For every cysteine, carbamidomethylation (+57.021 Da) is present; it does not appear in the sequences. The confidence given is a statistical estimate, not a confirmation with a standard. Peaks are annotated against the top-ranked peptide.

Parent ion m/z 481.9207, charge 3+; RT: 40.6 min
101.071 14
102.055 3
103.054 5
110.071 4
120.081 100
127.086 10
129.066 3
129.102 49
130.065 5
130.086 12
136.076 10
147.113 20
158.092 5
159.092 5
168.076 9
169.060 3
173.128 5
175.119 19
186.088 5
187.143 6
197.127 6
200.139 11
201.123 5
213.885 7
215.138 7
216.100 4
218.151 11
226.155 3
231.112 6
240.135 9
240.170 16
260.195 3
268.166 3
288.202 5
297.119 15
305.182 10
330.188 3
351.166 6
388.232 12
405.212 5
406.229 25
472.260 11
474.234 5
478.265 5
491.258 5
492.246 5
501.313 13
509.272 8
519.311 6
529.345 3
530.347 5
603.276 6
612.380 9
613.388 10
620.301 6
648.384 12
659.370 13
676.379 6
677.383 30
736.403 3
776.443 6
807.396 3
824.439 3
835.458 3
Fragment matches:
immonium F	120.081
y1-H2O	129.102
y7	677.383
y4	406.229
y1	147.113
immonium Q	101.071
y7-H2O	659.370
y1-NH3	130.086
y2	218.151
y2-H2O	200.139
y3	305.182
b2-H2O	240.135
internal TI	215.138
internal TI-H2O	197.127
b5	620.301
y5	519.311
b5-NH3	603.276
internal TI-CO	187.143
b3	405.212
b4-H2O	474.234
y2-NH3	201.123
b4	492.246
internal SQ	216.100
y8	824.439
y7-H2O++	330.188
immonium E	102.055
Best match: KEFSQFGTITSAK
Match confidence: secure, 99%
PTMs: none | Chemical formula: C65H102N16O21 | Monoisotopic mass: 1442.7405 Da | Mass error: -0.2 ppm | Matched intensity: 59% | Bonds covered: 9 of 12 | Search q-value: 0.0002 | Neutral mass: 1442.740 Da

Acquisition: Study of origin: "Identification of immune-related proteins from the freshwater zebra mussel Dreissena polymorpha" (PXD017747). The sample comes from Dreissena polymorpha. Proteolytic enzyme: trypsin. Run on Q Exactive HF.